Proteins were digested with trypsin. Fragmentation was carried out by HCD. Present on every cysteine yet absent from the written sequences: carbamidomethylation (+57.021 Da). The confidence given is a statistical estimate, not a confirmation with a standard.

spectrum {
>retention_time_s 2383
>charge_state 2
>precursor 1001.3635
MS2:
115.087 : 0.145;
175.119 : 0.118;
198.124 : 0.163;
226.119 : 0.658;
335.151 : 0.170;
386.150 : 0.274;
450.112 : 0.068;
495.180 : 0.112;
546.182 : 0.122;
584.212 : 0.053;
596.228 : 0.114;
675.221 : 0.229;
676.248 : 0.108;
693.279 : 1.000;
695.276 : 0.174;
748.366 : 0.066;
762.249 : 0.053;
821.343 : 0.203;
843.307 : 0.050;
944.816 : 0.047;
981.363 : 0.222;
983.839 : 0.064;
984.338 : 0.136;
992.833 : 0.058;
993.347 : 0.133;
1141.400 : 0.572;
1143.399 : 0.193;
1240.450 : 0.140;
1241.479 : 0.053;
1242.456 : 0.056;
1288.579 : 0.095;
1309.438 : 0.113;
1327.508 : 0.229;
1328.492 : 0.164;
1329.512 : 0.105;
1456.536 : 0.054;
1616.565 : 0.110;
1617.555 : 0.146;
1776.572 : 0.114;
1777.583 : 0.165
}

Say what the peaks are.
693.279 is y5, 226.119 is b2, 1141.400 is y8, 386.150 is b3, 1327.508 is y10, 675.221 is b5, 981.363 is y7, 821.343 is y6, 335.151 is y2, 1777.583 is y13 iso1, 198.124 is a2, 1617.555 is y12 iso1, 1240.450 is y9, 546.182 is b4, 175.119 is y1, 596.228 is y4, 1776.572 is y13, 1309.438 is b10, 495.180 is y3, 1616.565 is y12, 676.248 is y5-NH3, 450.112 is int CCQ(deam), 992.833 is parent-NH3++, 1456.536 is y11, 762.249 is b6, 843.307 is b7-H2O

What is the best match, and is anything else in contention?
PQCCQ(deam)SVCCQPTCCR, confident, 99%

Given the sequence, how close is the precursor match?
Calculated m/z: 1001.3618; error: +1.7 ppm.

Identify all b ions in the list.
b2, b3, b4, b5, b6 and b10.

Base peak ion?
m/z 693.279 is due to y5, that is, the last 5 residues (PTCCR), charge 1+.